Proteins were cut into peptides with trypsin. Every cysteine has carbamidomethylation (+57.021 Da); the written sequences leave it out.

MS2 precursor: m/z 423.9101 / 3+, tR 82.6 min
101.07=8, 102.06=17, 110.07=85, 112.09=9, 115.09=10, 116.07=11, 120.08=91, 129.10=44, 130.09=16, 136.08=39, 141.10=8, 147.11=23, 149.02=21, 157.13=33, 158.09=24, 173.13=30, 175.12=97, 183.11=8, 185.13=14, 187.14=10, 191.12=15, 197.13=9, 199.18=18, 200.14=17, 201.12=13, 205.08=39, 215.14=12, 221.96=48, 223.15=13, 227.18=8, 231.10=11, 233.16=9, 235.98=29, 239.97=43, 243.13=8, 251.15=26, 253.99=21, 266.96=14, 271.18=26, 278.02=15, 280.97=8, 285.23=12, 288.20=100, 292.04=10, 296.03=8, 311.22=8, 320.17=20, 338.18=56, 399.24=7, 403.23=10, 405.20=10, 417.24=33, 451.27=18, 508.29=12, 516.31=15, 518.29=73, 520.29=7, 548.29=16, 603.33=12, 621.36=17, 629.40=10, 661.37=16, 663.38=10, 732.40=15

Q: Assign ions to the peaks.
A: y1 +R 175.12; y2 +I 288.20; y3 +E 417.24; y4 +T 518.29; b2 +SL 201.12; b3 +H 338.18; b4 +L 451.27; y1-NH3 158.09; y2-NH3 271.18; y3-H2O 399.24; b2-H2O 183.11; b5-H2O 520.29; a2 173.13; immonium E 102.06; immonium H 110.07; immonium R-NH3 112.09

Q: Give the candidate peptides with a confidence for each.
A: SLHLSTLTEIR
Chance of being right: 99%
Next best: none

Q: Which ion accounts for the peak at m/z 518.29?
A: For m/z 518.29, the assignment is y4: the last 4 residues (TEIR), charge 1+.

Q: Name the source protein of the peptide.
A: Laminin subunit alpha-1 (A0A5K4FDV5), residues 3649 to 3659.